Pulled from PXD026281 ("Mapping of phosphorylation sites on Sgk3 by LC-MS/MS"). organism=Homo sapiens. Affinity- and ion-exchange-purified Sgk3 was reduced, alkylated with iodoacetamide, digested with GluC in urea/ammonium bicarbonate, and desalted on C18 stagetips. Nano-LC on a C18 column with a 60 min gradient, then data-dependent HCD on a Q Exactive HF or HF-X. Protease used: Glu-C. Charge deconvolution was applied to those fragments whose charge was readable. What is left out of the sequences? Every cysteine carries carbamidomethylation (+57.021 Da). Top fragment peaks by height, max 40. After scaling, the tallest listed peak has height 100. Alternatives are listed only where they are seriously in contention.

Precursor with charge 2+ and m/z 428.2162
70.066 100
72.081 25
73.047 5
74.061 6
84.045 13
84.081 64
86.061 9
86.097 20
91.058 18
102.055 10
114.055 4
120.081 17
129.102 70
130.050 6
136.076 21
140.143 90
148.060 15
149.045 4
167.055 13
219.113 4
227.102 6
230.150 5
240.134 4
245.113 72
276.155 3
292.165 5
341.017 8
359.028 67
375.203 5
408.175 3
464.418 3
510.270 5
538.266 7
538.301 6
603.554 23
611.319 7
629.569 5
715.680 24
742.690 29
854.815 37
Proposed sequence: TKAFYPE, firm, 98%
Modified residues: none; Formula: C41H58N8O12; Monoisotopic mass: 854.4174 Da; Precursor mass error: +0.5 ppm; Bonds covered: 4 of 6; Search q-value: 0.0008; Source protein: Heat shock 70 kDa protein 1A (HSPA1A, P0DMV8); Protein positions: 111-117; Protein's organism: Homo sapiens; Order taken from the database: T1-K2, A3-F4
Ions assigned: 70.07 imm. P; 74.06 a1; 84.05 imm. E-18; 84.08 imm. K-17; 102.06 imm. E; 120.08 imm. F; 130.05 y1-18; 136.08 imm. Y; 148.06 y1; 227.10 y2-18; 230.15 b2; 245.11 y2; 408.18 y3; 510.27 int. KAFY; 611.32 b5